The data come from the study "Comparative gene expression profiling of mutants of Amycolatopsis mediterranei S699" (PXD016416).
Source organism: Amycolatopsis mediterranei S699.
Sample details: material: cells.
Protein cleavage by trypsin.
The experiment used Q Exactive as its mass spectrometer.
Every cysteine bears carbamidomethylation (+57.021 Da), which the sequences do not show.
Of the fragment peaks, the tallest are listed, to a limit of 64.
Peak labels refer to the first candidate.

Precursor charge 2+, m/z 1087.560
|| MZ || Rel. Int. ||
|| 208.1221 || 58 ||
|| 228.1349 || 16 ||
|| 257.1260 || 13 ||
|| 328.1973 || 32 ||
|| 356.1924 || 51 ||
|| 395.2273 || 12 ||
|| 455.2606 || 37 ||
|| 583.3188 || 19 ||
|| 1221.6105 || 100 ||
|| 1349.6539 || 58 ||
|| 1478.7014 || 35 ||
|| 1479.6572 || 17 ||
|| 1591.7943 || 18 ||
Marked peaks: 395.23 y3 | 1221.61 y11 | 1478.70 y14 | 1591.79 y15 | 257.13 b4 | 356.19 b5 | 455.26 b6 | 583.32 b7 | 328.20 a5 | 228.13 int VQ
Best candidate: AGAGVVQIEGAPTDNNATLFTK (90%)
Intensity explained: 72%
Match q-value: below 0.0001
From protein: Sugar ABC transporter periplasmic protein (RAM_13120, A0A9R0U7X1)
Protein positions: 174-195
Measured neutral mass: 2173.105 Da
Stretches of unproven order: A1-G4, E9-A11, P12-L19, F20-K22